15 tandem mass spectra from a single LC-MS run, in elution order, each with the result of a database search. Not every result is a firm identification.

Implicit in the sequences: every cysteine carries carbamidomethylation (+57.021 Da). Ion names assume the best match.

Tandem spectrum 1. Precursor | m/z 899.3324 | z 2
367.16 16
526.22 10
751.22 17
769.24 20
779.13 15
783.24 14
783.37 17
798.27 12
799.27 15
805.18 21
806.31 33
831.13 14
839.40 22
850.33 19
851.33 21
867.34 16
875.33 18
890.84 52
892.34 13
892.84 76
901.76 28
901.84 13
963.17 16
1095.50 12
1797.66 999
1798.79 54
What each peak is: none
Top candidate: unassigned

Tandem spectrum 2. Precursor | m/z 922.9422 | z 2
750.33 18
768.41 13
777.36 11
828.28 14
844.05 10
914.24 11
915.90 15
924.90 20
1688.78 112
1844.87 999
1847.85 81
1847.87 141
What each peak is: none
Top candidate: no peptide assigned

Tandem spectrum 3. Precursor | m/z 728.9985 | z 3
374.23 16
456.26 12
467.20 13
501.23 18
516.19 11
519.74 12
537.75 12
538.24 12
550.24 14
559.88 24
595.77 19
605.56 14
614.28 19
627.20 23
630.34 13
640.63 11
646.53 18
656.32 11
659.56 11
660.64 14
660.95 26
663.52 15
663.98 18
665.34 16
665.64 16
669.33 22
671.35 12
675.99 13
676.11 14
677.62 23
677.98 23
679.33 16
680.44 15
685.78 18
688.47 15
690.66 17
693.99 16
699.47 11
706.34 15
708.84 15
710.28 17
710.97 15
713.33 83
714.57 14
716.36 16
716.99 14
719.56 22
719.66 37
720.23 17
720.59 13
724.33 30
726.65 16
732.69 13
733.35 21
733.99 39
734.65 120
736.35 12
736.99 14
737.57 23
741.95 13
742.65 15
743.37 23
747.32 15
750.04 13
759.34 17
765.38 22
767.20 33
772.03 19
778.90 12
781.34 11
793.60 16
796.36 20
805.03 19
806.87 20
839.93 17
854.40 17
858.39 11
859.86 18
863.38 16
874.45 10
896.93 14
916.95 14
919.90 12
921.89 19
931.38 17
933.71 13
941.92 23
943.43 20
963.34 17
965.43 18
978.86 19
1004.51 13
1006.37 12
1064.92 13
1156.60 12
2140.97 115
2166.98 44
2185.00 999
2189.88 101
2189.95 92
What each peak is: none
Top candidate: no confident match

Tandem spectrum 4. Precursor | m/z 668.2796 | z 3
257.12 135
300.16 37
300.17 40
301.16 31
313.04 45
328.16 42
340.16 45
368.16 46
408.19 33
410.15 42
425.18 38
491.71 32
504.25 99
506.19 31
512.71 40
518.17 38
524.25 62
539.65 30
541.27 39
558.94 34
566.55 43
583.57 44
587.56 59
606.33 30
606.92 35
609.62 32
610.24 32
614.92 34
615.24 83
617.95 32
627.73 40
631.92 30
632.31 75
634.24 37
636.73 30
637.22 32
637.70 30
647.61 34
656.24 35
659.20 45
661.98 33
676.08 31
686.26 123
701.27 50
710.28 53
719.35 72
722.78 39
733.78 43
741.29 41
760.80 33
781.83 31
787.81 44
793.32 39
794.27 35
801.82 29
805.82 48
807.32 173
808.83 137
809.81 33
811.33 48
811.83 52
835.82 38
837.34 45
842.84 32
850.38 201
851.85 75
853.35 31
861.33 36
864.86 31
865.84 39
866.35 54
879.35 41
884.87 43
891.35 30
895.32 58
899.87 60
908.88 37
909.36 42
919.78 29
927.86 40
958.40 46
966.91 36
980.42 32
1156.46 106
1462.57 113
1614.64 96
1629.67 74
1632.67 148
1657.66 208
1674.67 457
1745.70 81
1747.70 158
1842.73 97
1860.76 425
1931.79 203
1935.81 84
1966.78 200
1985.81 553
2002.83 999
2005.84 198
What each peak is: none
Top candidate: none found

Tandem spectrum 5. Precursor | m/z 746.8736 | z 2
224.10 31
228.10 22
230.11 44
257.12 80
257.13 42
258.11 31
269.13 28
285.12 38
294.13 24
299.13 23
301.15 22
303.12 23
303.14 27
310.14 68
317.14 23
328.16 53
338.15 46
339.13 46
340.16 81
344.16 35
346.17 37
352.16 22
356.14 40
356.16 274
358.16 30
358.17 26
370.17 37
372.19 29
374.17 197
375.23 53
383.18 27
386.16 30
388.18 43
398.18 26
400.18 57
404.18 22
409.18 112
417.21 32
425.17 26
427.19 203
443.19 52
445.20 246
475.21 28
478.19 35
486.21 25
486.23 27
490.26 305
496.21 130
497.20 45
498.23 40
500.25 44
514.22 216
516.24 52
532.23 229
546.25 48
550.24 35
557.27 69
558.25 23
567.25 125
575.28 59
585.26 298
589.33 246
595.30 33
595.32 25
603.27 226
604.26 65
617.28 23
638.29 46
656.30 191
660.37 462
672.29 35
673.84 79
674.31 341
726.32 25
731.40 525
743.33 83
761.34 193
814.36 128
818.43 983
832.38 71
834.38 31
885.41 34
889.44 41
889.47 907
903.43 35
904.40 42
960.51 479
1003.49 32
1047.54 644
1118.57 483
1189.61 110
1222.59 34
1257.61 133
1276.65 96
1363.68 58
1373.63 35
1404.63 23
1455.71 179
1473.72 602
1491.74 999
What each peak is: none
Top candidate: no reliable match
Several fragments fit a peptide of similar m/z: GASSAASAASAAVDTVR [z=2] - b5 374.17, y3 375.23, b6 445.20, y4 490.26, b7 532.23, y5 589.33, b8 603.27, y6 660.37, b9 674.31, y7 731.40, b10 761.34, y8 818.43, b11 832.38, y9 889.47, y10 960.51, y11 1047.54, y12 1118.57, y13 1189.61, y14 1276.65, y15 1363.68

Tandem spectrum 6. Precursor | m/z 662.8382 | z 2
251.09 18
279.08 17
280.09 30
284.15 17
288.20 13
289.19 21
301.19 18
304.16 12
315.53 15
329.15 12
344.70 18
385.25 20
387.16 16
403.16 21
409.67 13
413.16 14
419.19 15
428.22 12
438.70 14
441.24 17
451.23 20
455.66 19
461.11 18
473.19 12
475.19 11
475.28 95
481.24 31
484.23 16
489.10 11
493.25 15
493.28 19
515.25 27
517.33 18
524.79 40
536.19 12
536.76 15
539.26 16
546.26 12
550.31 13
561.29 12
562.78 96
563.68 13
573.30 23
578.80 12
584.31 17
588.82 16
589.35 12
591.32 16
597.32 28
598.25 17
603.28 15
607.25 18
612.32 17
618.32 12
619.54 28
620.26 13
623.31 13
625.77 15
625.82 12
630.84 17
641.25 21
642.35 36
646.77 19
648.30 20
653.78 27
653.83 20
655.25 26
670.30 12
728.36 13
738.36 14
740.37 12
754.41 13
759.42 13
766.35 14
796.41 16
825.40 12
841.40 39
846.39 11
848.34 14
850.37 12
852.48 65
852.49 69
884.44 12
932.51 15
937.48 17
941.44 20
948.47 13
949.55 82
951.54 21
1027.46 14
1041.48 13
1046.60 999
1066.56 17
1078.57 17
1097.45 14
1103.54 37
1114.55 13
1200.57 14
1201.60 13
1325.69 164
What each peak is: none
Top candidate: not identified

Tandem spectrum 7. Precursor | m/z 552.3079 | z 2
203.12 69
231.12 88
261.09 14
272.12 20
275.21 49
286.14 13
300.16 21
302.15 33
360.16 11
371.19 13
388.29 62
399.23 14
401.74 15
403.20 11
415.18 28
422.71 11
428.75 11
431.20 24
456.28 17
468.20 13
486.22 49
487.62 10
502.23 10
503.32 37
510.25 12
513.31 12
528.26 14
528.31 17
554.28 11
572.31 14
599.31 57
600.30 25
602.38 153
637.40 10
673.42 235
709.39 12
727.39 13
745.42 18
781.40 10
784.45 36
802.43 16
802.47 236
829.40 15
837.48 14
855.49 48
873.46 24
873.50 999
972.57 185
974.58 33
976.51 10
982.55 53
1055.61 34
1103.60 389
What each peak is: none
Top candidate: unknown

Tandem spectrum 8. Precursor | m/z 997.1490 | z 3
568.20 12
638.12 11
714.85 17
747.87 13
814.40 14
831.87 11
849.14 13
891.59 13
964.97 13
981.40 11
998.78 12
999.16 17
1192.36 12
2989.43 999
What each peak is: none
Top candidate: unassigned

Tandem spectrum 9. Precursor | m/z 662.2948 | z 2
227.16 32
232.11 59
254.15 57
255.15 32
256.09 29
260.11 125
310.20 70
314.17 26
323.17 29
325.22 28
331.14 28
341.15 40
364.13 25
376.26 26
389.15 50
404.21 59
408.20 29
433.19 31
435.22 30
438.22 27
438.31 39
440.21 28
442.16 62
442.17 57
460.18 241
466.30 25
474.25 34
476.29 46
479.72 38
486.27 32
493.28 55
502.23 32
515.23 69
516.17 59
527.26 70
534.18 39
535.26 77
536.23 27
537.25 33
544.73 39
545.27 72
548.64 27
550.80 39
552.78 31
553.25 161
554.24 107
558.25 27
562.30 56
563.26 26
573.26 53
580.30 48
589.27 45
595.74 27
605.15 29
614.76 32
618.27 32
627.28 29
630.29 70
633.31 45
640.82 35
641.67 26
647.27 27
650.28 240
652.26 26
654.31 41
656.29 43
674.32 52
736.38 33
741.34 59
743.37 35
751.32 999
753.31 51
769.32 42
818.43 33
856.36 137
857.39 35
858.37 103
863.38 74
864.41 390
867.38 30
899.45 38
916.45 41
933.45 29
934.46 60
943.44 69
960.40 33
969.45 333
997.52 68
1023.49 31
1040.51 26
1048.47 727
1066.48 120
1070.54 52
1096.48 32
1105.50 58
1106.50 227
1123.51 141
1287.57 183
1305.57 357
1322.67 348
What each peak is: none
Top candidate: unidentified

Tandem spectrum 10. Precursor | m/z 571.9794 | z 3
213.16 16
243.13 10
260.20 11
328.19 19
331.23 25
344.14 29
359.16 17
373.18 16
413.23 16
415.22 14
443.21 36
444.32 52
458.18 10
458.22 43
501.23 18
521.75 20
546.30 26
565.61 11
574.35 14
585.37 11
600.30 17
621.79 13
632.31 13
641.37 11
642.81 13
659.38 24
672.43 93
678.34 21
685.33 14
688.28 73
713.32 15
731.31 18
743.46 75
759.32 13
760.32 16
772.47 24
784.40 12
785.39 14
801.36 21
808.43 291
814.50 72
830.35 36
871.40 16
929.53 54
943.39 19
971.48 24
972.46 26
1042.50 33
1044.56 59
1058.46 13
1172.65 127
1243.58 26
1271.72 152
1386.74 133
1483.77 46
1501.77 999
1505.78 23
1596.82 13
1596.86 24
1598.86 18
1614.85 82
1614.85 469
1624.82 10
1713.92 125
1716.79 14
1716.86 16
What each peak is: none
Top candidate: unidentified
Several fragments fit a peptide of similar m/z: VLDDVKDNAAVEIAIK [z=3] - b2 213.16, b3 328.19, y3 331.23, b4 443.21, y4 444.32, y6 672.43, y7 743.46

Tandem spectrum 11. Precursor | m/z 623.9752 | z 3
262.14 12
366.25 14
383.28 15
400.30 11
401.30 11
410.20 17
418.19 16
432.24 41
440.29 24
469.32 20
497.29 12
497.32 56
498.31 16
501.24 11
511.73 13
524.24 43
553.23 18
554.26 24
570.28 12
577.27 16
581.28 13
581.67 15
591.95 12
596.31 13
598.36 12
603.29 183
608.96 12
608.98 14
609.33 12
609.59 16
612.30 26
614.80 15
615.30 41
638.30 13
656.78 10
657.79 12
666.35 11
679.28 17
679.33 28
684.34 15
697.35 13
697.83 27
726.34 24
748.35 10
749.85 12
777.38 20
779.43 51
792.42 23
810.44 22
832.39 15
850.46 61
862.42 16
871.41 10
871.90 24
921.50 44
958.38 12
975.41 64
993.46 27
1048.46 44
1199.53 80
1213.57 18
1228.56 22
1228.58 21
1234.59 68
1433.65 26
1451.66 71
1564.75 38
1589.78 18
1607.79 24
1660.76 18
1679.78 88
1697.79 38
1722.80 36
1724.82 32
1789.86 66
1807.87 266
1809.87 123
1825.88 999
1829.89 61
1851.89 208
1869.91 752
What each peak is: none
Top candidate: unidentified

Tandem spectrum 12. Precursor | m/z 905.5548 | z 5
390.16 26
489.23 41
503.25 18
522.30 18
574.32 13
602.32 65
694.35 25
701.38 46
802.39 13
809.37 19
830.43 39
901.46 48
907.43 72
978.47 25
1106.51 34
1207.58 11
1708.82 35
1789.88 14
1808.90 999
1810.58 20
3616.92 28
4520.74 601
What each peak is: none
Top candidate: no confident match

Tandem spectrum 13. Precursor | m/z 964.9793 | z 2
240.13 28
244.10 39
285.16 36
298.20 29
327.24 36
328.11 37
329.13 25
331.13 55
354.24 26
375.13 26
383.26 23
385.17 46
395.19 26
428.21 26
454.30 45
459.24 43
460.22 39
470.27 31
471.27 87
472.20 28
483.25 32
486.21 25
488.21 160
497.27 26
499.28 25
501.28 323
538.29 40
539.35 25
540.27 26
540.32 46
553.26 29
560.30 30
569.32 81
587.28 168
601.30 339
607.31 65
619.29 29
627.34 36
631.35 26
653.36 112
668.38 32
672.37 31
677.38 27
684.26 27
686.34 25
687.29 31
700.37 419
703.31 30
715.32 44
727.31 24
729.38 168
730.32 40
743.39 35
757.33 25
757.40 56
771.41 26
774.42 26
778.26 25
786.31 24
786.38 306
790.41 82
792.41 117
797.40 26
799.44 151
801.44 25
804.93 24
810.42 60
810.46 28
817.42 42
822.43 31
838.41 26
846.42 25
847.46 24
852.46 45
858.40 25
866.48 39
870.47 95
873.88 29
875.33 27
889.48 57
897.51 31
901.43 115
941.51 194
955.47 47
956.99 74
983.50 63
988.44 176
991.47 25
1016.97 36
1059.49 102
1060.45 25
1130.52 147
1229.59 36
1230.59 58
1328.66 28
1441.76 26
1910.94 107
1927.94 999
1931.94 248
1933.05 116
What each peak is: none
Top candidate: no confident match

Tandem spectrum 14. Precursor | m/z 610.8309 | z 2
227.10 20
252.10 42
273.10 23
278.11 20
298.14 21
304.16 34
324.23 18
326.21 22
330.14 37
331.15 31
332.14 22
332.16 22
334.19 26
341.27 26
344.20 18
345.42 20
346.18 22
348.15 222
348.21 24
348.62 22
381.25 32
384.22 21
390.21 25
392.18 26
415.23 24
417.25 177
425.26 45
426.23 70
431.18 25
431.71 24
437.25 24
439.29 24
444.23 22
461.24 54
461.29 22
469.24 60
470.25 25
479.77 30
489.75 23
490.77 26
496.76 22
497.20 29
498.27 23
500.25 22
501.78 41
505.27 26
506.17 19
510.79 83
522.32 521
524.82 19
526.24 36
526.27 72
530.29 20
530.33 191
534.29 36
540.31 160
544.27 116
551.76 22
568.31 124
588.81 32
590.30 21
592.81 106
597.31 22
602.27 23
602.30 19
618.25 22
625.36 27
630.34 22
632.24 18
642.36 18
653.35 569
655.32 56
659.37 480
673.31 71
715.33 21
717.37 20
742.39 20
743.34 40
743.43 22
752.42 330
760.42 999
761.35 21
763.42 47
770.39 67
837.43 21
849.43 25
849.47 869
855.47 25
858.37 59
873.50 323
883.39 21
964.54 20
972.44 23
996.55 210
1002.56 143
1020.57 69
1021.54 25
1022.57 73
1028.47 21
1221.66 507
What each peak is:
304.16 y2 +ER
417.25 y3 +L
530.33 y4 +L
659.37 y5 +E
760.42 y6 +T
873.50 y7 +L
437.25 y7 2+
1020.57 y8 +F
510.79 y8 2+
348.15 b3 +EAF
461.24 b4 +L
742.39 y6-H2O
1002.56 y8-H2O
501.78 y8-H2O 2+
330.14 b3-H2O
544.27 b5-H2O
673.31 b6-H2O
Top candidate: EAFLTELLER, probability 95%
Monoisotopic mass: 1219.6449 Da; Error: +2.0 ppm

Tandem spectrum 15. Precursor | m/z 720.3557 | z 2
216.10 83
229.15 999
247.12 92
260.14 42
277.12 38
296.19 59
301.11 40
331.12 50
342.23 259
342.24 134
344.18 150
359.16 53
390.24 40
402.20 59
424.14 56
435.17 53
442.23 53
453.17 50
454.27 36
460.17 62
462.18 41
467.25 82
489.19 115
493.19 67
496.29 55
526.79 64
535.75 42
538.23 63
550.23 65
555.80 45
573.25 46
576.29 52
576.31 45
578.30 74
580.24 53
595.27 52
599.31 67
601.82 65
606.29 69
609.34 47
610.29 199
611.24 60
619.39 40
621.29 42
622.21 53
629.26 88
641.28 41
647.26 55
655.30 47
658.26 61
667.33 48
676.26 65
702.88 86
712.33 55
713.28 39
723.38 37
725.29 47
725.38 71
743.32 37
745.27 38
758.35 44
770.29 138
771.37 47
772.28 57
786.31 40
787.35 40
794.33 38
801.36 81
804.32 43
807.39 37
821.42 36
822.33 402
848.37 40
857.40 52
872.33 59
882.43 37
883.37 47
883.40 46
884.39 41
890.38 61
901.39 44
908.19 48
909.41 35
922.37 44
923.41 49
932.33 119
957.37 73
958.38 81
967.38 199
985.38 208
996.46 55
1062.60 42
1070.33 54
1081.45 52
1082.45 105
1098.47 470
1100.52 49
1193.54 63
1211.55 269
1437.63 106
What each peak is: none
Top candidate: unassigned

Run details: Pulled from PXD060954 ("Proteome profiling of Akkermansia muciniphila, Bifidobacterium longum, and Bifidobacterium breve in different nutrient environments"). Sample organism: Akkermansia muciniphila ATCC BAA-835. Experimental condition: strain: ATCC BAA-835; treatment: monoculture; medium: BHI base medium; material: cell pellet; time: 24 h. The digest was prepared with trypsin. Measurements were performed with timsTOF Pro as the instrument.